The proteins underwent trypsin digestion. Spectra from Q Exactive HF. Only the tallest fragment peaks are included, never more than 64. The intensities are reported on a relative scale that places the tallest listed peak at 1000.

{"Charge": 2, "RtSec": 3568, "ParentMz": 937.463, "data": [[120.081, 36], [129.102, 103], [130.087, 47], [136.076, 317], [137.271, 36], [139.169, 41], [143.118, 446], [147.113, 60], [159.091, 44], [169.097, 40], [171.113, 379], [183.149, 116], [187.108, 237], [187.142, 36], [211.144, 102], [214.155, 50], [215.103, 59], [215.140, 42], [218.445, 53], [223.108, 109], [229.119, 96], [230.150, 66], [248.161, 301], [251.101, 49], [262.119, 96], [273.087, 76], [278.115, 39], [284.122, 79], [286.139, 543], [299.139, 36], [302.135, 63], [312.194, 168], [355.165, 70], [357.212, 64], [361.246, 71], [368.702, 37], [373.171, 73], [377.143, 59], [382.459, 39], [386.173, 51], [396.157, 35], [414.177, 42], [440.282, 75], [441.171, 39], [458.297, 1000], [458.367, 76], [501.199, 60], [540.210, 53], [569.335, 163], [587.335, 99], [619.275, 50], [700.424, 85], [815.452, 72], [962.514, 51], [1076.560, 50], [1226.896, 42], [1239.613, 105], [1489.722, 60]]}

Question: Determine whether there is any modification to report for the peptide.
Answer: Nope.

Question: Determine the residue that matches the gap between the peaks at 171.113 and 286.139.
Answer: Delta = 115.026; match: aspartate (D) (residue mass 115.027).

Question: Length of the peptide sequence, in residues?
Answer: Residue count: 16.

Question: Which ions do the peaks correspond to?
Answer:
imm F 120.081
y1-H2O 129.102
y1-NH3 130.087
imm Y 136.076
a2 143.118
y1 147.113
internal-VS-H2O 169.097
b2 171.113
internal-PL-CO 183.149
internal-VS 187.108
internal-LT-CO 187.142
internal-PL 211.144
internal-DV 215.103
internal-LT 215.140
internal-SY-CO 223.108
internal-LD 229.119
y2-H2O 230.150
y2 248.161
internal-SY 251.101
internal-NF 262.119
internal-YN 278.115
internal-DVS-H2O 284.122
b3 286.139
internal-DVS 302.135
internal-PLT 312.194
y3 361.246
internal-NFD 377.143
y4-H2O 440.282
y4 458.297
internal-YNFD 540.210
y5-H2O 569.335
y5 587.335
y6 700.424
y7 815.452
y8 962.514
y9 1076.560
y12 1489.722

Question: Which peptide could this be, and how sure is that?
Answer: GLDVSYYNFDIEPLTK
ID confidence: 0.99

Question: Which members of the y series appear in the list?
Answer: y1, y2, y3, y4, y5, y6, y7, y8, y9 and y12.

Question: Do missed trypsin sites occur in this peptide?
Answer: No, none.

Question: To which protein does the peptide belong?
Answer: Uncharacterized protein (AFUA_1G13670, E9R0F1, Aspergillus fumigatus), residues 93 to 108; the same sequence is also encoded elsewhere (other genes: 1).